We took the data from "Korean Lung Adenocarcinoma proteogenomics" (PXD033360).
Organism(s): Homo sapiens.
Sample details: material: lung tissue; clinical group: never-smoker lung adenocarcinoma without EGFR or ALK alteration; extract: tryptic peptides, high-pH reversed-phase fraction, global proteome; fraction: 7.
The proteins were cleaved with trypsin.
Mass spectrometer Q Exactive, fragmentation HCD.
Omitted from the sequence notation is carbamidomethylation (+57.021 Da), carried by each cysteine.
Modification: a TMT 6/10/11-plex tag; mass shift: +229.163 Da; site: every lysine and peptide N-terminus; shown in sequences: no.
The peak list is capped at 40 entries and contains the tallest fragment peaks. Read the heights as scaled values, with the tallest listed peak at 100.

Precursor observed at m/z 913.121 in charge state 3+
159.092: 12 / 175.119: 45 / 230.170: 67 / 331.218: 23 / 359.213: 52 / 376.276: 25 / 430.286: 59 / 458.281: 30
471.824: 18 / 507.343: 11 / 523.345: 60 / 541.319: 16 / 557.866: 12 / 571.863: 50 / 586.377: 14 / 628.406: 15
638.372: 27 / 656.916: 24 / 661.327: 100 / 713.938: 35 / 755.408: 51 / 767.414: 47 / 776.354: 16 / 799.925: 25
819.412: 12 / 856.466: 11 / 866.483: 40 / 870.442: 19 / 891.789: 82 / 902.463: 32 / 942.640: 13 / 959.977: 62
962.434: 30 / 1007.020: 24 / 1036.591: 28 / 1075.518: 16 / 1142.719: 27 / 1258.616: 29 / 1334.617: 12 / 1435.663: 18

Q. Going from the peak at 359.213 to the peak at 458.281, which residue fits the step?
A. The spacing of 99.068 matches valine (V), whose residue mass is 99.068.

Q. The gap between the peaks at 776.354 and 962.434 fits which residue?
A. Measured gap 186.080 versus residue mass 186.079: a match to tryptophan (W).

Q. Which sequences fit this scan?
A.
  EVM[Oxidation]VDDRLVTMQIWDTAGQER [0.99]

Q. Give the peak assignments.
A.
ion	m/z
imm(W)	159.092
y1	175.119
intact tag	230.170
a1	331.218
b1	359.213
a2	430.286
b2	458.281
b3-CH4SO	541.319
y6	661.327
y7	776.354
b5	819.412
b6-CH4SO	870.442
precursor-CH4SO^3	891.789
y15^2	902.463
y16^2	959.977
y8	962.434
y9	1075.518
y11	1334.617
y12	1435.663

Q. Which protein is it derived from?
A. Ras-related protein Rab-7a (RAB7A, P51149), residues 49 to 69.

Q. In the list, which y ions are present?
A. y1, y6, y7, y8, y9, y11, y12, y15 and y16.

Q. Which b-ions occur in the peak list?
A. b1, b2 and b5.